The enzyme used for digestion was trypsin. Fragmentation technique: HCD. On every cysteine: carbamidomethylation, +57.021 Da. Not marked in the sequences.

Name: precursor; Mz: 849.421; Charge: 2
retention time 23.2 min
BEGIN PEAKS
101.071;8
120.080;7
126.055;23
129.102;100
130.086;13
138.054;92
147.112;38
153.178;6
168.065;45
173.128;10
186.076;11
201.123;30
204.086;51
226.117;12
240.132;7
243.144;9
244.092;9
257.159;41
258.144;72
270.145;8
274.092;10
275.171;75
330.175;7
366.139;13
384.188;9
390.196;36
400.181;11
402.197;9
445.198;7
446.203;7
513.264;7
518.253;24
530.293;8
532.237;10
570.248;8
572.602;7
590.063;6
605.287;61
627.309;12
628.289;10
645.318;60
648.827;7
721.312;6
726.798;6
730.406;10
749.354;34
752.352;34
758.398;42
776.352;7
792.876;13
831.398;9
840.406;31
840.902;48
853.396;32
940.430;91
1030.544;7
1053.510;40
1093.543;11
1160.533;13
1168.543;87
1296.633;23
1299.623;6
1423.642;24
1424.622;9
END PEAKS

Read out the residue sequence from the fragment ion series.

In neutral form, the 2+ precursor at m/z 849.421 has a mass of 1696.827 Da.

y ions in order from the C-terminus, measured from water plus a proton (19.018):
y1 147.112: +128.094 = K
y2 275.171: +128.059 = Q
y3 390.196: +115.025 = D
y4 518.253: +128.057 = Q
y5 605.287: +87.034 = S
y6 752.352: +147.065 = F
y7 853.396: +101.044 = T
y8 940.430: +87.034 = S
y9 1053.510: +113.080 = L/I
y10 1168.543: +115.033 = D
y11 1296.633: +128.090 = K
Last y ion to whole peptide (MH+): 401.20 = an unresolved gap

b ions in order from the N-terminus, measured from a proton (1.007):
b2 201.123: +200.116 = possibly L/I + S, or T + V
b4 402.197: +201.074 = possibly N + S
b5 530.293: +128.096 = K
b6 645.318: +115.025 = D
b7 758.398: +113.080 = L/I
b? 1093.543: +335.145 = an unresolved gap
b? 1423.642: +330.099 = an unresolved gap
Interval from the last b ion to the full peptide (MH+ less H2O): 256.18 = maybe K + K

That gives <gap 200.116><gap 201.074>KDLSTFSQDQK; these steps do not settle the rest. I and L are not distinguished.

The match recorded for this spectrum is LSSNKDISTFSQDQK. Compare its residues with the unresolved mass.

The gap of 200.116 is LS, calculated 200.116.
The gap of 201.074 is SN, calculated 201.075.
Whole peptide: calculated 1696.827 Da, measured 1696.827.

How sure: 0.99
Marked peaks:
147.112: y1
275.171: y2
390.196: y3
518.253: y4
605.287: y5
752.352: y6
853.396: y7
940.430: y8
1053.510: y9
1168.543: y10
1296.633: y11
648.827: y11^2+
749.354: y13^2+
792.876: y14^2+
201.123: b2
402.197: b4
530.293: b5
645.318: b6
758.398: b7
1093.543: b10
1423.642: b13
776.352: b14^2+
129.102: y1-H2O
130.086: y1-NH3
257.159: y2-H2O
258.144: y2-NH3
270.145: b3-H2O
384.188: b4-H2O
513.264: b5-NH3
627.309: b6-H2O
628.289: b6-NH3
173.128: a2
730.406: a7
840.406: precursor-H2O^2+
840.902: precursor-NH3^2+
243.144: internal-NK
244.092: internal-QD
330.175: internal-SNK
101.071: Imm-Q
120.080: Imm-F